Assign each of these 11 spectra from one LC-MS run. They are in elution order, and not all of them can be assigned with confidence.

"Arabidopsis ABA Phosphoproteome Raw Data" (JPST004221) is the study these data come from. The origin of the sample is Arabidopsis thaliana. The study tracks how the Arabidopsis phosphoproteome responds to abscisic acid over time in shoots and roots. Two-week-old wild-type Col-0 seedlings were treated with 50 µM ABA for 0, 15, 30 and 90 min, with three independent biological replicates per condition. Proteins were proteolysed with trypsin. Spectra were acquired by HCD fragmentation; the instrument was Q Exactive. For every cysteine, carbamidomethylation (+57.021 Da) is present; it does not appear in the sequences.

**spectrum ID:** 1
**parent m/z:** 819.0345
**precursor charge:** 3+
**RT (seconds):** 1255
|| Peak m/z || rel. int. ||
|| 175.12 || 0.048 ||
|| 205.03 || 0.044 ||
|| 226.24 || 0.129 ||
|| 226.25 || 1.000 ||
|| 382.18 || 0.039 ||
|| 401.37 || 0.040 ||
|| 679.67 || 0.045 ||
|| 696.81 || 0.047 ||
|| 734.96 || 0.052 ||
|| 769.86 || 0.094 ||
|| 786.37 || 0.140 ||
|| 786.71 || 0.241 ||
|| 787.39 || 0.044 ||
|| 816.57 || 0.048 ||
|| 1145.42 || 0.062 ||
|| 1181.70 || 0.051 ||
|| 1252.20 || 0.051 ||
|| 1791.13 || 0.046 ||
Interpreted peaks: no ion series assigned
Sequence: unassigned
Observed mass: 2454.082 Da

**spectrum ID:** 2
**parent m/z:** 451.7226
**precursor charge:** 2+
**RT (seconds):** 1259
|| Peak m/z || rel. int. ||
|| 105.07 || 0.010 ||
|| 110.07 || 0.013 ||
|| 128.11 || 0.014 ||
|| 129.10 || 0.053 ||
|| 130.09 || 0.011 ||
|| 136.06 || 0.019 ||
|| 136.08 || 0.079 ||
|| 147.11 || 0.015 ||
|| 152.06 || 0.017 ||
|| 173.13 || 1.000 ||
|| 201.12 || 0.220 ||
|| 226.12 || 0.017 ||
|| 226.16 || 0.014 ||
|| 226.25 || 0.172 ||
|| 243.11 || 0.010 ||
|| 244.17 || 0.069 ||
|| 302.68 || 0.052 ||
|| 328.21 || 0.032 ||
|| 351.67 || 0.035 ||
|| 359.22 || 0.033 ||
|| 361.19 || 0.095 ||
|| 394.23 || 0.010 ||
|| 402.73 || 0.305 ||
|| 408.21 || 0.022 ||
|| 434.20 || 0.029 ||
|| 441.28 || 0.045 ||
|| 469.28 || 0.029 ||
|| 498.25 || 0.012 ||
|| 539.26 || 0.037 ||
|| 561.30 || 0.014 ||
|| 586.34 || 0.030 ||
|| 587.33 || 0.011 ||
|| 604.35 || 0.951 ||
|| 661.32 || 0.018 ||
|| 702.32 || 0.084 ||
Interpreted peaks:
  129.10 y1-H2O
  130.09 y1-NH3
  136.08 imm. Y
  147.11 y1
  173.13 a2
  201.12 b2
  226.16 y2-H2O
  244.17 y2
  302.68 y5-H3PO4++
  351.67 y5++
  359.22 y6-H3PO4++
  402.73 parent-H3PO4++
  408.21 y6++
  441.28 y4-H3PO4
  539.26 y4
  561.30 b5-H3PO4
  604.35 y5-H3PO4
  702.32 y5
Sequence: SIYS[+79.9663]KPK (highly likely, 90%)
Chemical formula: C38H64N9O14P; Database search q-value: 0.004; Observed mass: 901.431 Da

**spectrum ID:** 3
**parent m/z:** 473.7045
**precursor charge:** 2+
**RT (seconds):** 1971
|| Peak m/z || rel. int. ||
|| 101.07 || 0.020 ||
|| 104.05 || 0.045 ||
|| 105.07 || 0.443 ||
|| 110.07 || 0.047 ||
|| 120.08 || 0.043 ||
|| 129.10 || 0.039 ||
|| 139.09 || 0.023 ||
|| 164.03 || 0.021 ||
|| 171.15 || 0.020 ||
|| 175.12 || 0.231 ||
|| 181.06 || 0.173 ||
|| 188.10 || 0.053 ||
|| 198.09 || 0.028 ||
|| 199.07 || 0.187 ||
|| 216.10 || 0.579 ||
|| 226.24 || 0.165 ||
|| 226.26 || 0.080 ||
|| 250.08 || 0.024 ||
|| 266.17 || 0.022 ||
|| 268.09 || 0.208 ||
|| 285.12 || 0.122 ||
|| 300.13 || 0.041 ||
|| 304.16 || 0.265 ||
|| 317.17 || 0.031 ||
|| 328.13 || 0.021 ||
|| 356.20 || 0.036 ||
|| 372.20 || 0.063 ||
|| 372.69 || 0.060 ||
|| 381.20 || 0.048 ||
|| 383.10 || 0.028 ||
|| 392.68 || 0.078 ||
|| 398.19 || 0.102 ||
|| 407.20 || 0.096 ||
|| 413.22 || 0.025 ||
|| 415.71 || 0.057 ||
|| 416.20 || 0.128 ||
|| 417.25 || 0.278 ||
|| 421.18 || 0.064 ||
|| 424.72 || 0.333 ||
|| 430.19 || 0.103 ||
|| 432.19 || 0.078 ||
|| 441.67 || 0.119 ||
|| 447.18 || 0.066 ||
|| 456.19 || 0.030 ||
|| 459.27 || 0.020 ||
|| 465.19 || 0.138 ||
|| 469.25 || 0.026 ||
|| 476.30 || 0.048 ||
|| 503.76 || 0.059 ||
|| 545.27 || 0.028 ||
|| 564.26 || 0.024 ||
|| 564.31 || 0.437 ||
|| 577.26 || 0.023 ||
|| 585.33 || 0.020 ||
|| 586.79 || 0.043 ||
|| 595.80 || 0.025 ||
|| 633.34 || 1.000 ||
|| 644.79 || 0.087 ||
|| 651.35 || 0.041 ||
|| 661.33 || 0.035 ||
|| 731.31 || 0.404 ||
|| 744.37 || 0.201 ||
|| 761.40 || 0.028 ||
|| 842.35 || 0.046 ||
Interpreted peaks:
  101.07 imm. Q
  120.08 imm. F
  175.12 y1
  188.10 a2
  198.09 b2-H2O
  199.07 b2-NH3
  216.10 b2
  285.12 b3-H3PO4
  304.16 y2
  317.17 y5-H3PO4++
  381.20 y6-H3PO4++
  383.10 b3
  417.25 y3
  421.18 y6-H2O++
  424.72 parent-H3PO4++
  430.19 y6++
  432.19 b4-H3PO4
  465.19 parent-NH3++
  545.27 b5-H3PO4
  564.31 y4
  633.34 y5-H3PO4
  731.31 y5
  761.40 y6-H3PO4
  842.35 y6-NH3
Sequence: SQS[+79.9663]FIER (almost certain, 98%)
Chemical formula: C37H60N11O16P; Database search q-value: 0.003; Observed mass: 945.394 Da

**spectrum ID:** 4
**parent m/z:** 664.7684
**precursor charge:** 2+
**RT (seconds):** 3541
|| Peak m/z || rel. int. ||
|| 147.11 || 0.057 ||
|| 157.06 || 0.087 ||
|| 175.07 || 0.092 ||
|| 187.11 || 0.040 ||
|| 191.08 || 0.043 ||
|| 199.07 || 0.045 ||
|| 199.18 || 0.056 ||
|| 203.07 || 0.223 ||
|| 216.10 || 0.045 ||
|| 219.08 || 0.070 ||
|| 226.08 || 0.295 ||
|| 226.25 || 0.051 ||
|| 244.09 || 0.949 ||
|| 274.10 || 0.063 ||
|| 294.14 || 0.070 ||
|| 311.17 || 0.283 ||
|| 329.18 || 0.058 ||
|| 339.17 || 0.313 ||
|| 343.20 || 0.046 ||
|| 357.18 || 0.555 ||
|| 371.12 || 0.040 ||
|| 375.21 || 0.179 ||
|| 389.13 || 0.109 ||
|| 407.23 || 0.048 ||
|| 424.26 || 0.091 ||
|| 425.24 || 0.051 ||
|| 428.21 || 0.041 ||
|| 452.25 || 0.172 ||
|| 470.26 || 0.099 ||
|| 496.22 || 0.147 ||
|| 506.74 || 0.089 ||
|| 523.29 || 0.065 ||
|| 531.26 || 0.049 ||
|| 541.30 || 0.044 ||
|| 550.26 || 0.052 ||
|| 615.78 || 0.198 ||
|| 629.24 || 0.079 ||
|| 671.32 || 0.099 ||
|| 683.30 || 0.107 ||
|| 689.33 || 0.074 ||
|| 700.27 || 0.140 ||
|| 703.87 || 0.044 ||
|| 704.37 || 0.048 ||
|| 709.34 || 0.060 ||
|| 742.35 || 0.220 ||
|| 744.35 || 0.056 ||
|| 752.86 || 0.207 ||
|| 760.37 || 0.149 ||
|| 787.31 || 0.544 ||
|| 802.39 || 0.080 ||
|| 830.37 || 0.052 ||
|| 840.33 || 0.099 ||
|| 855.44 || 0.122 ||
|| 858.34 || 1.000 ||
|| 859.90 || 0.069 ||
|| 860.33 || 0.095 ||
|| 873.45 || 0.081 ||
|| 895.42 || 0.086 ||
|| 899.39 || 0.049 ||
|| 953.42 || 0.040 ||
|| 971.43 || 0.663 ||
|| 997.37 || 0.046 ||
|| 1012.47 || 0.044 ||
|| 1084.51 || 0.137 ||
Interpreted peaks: no ion series assigned
Sequence: unidentified
Observed mass: 1327.522 Da

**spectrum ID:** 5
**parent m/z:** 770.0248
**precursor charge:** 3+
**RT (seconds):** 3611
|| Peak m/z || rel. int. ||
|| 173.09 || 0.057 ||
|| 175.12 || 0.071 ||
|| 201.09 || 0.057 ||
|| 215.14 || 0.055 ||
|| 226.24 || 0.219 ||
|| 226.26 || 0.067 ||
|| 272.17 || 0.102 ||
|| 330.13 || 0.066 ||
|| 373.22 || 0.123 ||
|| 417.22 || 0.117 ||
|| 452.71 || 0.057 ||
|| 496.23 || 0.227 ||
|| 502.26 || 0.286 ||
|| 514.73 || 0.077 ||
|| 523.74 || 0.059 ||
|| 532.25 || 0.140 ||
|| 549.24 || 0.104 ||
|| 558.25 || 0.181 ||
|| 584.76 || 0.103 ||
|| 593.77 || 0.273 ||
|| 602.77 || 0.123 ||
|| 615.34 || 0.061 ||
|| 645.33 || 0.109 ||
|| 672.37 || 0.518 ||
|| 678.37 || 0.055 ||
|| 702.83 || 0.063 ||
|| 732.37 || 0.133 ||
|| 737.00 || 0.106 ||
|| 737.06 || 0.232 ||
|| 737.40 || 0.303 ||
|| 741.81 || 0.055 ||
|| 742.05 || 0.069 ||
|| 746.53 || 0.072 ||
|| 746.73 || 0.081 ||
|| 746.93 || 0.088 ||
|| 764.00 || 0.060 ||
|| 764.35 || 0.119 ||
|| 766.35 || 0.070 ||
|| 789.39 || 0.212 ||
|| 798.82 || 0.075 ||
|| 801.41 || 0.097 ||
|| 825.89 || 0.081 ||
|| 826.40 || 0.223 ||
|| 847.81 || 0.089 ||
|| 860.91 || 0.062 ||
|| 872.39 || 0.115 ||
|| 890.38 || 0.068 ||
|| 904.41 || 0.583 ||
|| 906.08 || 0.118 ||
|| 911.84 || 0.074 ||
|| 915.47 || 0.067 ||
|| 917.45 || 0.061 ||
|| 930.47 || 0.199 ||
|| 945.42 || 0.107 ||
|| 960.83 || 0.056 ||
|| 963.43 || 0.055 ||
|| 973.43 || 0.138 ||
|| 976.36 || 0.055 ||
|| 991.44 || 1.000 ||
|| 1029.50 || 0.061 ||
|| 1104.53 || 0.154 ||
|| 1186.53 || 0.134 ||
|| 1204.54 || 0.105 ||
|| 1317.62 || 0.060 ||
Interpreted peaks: no ion series assigned
Sequence: no peptide assigned
Observed mass: 2307.053 Da

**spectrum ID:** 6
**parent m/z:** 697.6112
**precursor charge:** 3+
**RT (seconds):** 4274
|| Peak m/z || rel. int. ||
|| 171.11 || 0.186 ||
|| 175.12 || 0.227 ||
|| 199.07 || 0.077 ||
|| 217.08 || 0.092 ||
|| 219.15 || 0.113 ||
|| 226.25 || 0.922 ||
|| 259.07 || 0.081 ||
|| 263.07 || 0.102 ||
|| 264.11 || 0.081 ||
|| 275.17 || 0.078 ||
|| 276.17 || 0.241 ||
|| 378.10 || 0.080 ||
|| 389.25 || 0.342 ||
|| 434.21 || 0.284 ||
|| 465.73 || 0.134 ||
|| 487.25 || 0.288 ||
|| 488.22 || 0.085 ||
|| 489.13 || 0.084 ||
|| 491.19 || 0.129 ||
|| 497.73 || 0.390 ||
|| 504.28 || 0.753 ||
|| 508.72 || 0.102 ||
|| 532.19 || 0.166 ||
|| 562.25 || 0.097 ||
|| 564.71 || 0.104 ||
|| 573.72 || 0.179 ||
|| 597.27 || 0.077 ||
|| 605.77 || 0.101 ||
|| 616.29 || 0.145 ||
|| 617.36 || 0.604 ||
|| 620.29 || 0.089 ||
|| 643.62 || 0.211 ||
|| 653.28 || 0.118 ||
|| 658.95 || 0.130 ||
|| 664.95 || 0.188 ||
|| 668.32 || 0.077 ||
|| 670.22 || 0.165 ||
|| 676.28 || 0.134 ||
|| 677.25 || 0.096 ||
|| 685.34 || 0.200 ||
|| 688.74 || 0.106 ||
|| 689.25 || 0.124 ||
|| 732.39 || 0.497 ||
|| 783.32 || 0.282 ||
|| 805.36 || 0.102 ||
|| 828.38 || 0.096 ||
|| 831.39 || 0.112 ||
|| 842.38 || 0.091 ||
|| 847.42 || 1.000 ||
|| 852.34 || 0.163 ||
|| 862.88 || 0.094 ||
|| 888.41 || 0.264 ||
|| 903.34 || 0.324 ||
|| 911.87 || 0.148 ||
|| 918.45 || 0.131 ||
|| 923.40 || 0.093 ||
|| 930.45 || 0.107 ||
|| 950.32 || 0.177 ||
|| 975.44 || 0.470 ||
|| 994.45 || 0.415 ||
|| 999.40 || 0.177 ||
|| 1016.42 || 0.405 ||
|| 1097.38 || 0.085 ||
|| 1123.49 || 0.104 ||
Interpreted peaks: no ion series assigned
Sequence: none found
Observed mass: 2089.812 Da

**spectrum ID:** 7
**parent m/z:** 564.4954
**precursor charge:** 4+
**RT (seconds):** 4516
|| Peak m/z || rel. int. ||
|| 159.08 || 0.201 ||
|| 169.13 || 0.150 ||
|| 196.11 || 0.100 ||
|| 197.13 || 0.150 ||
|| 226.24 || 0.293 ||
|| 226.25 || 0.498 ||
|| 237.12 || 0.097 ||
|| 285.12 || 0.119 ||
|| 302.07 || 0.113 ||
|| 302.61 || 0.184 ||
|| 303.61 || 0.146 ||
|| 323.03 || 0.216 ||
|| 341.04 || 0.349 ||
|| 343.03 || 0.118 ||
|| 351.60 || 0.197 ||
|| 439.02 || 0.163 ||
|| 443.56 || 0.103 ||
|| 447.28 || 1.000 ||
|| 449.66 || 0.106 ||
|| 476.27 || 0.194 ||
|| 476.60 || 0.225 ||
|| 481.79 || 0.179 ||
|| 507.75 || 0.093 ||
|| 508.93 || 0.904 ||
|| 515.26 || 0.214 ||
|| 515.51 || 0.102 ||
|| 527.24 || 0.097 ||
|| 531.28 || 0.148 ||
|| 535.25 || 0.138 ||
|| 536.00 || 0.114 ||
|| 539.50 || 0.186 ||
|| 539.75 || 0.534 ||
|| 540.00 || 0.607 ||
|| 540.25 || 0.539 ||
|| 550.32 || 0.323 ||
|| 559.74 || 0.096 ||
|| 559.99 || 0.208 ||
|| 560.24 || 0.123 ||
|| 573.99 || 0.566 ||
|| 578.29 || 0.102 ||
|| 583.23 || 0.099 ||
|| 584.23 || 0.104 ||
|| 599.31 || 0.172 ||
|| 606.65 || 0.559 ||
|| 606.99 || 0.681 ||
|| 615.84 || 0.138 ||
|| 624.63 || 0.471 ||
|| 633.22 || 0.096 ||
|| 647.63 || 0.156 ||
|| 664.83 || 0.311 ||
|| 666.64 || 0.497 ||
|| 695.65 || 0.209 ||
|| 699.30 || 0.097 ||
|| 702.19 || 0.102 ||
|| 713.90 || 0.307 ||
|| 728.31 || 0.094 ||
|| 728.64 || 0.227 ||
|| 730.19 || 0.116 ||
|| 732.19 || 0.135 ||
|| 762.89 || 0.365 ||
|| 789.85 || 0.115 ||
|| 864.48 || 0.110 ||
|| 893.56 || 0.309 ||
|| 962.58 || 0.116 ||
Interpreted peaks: no ion series assigned
Sequence: none found
Observed mass: 2253.952 Da

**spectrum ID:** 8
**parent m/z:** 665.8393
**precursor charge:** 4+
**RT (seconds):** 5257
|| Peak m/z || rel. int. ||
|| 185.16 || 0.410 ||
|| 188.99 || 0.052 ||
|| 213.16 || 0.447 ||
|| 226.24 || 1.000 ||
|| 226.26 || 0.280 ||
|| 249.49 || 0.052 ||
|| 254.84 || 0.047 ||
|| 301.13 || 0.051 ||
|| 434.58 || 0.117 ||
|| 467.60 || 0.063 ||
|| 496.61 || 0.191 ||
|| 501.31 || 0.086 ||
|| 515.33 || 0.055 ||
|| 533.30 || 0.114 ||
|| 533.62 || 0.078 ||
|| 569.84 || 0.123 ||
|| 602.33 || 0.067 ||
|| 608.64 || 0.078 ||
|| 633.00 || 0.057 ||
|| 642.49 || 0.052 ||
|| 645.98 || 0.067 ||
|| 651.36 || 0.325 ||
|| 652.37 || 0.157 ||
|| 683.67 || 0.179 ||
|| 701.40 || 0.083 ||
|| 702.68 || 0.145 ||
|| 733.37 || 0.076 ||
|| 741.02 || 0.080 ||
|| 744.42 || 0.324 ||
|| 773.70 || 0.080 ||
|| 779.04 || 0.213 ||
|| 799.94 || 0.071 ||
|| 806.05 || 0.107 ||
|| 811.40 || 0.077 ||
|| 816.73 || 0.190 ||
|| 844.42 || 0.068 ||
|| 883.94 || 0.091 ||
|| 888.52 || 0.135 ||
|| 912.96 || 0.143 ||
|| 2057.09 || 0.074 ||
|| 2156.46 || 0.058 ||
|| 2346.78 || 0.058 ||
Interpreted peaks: no ion series assigned
Sequence: no confident match
Observed mass: 2659.328 Da

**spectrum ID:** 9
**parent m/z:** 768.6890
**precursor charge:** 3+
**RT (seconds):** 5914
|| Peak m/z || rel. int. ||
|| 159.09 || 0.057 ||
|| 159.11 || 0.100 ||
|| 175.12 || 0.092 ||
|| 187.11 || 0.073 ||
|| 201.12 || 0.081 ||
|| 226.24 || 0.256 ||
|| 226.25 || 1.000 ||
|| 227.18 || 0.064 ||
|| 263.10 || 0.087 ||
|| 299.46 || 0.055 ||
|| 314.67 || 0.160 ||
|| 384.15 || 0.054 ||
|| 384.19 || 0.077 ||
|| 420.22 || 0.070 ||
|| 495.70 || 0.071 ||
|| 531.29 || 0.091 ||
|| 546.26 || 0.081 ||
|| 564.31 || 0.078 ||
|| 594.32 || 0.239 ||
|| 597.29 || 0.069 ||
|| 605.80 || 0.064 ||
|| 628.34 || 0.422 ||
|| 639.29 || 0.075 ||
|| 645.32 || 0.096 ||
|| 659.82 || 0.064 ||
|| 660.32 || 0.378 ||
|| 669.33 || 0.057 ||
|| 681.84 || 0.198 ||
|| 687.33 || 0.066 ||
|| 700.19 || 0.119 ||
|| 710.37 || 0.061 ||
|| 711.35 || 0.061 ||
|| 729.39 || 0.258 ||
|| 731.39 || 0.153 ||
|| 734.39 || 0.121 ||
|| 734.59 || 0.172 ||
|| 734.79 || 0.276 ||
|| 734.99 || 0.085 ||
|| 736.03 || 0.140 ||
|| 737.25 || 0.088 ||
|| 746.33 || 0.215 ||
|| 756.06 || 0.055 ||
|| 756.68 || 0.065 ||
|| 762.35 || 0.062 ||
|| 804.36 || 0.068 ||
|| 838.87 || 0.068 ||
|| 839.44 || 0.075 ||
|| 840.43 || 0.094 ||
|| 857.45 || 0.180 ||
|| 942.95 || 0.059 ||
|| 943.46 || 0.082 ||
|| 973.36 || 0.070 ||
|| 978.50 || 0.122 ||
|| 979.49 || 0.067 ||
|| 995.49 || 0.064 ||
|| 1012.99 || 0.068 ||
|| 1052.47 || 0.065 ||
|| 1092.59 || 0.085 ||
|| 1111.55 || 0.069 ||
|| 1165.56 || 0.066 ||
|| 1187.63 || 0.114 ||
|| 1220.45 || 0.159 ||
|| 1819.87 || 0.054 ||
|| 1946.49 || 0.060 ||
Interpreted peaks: no ion series assigned
Sequence: no confident match
Observed mass: 2303.045 Da

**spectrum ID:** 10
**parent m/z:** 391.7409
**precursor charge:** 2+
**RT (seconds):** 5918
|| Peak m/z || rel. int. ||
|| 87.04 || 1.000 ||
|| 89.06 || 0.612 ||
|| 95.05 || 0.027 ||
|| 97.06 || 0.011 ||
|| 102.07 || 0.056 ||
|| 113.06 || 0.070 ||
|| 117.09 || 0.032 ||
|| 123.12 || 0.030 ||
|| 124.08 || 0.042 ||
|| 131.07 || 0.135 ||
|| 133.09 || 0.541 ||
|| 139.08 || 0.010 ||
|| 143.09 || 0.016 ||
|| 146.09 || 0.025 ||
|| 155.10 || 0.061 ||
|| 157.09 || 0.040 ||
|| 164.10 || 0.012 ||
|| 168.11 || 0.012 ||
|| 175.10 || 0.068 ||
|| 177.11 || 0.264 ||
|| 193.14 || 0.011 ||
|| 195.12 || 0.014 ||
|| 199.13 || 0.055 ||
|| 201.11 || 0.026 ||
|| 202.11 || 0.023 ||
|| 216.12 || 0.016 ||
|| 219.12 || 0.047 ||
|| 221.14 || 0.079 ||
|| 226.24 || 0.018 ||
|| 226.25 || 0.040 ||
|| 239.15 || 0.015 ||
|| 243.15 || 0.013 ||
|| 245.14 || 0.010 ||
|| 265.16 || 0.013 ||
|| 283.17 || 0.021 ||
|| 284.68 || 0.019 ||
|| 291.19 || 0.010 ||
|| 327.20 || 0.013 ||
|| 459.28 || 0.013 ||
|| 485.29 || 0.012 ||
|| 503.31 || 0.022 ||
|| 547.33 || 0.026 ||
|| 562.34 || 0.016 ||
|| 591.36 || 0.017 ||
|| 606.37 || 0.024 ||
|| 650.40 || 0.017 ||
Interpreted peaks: no ion series assigned
Sequence: unassigned
Observed mass: 781.467 Da

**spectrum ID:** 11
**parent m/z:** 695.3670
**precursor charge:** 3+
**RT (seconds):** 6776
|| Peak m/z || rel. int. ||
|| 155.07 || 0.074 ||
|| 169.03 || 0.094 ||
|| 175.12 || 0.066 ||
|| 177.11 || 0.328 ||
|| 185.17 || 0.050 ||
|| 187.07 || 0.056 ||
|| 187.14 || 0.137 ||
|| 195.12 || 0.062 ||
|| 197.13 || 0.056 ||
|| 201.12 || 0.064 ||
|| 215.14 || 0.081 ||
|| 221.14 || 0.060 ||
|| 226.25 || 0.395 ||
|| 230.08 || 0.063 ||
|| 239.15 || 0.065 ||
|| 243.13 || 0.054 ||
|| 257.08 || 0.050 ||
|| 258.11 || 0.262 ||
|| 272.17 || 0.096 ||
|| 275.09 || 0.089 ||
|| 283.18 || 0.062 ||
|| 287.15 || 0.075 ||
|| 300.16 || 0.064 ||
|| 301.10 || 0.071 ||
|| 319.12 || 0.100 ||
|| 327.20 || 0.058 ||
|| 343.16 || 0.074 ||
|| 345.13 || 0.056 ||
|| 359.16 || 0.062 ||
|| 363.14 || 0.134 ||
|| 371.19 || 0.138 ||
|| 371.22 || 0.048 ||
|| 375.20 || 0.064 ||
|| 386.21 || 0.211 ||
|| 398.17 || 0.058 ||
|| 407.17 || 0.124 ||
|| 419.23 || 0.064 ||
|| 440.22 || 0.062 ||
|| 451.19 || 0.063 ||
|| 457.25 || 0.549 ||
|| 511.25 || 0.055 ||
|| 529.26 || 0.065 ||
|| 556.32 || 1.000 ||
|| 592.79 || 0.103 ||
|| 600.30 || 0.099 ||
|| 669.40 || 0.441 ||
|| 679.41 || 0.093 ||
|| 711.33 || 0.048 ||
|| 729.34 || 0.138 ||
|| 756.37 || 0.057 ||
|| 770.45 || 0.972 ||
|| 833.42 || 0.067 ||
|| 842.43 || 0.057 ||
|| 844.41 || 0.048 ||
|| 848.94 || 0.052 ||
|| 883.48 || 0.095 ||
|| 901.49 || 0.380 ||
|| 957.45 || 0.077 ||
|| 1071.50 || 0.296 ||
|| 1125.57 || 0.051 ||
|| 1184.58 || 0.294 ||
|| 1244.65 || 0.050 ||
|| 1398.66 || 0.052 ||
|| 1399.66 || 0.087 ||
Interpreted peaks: no ion series assigned
Sequence: no confident match
Observed mass: 2083.079 Da